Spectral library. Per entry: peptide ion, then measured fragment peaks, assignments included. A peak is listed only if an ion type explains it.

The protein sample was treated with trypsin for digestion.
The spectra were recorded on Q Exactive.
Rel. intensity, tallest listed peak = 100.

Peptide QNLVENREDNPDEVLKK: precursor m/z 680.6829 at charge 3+
- 129.102|100 = y1-H2O
- 1535.667|39 = b13-H2O
- 1406.624|31 = b12-H2O
- 275.206|20 = y2
- 147.112|20 = y1
- 339.165|18 = b3-NH3
- 225.097|15 = b2-H2O
- 130.086|14 = y1-NH3
- 1684.839|14 = y14
- 101.071|14 = a1
- 342.129|13 = internal PDE
- 243.109|13 = b2
- 226.082|12 = b2-NH3
- 793.391|10 = y13²⁺
- 388.292|10 = y3
- 242.185|9 = internal LK
- 1080.498|8 = b9-H2O
- 768.839|8 = b13-NH3²⁺
- 1797.906|8 = y15
- 1195.519|7 = b10-NH3
- 441.195|5 = internal PDEV
- 675.014|5 = p-NH3³⁺
- 257.196|5 = y2-H2O
- 598.275|5 = b10-NH3²⁺
- 356.190|4 = b3
- 828.480|4 = y7
- 213.086|4 = internal PD
- 1081.476|4 = b9-NH3
- 338.179|4 = b3-H2O
- 515.219|4 = internal NRED
- 817.862|3 = b14-H2O²⁺
- 487.360|3 = y4
- 414.742|3 = y7²⁺
- 102.055|3 = E immonium
- 541.255|2 = b9-NH3²⁺
- 185.091|2 = internal PD-CO
Probability correct: 99%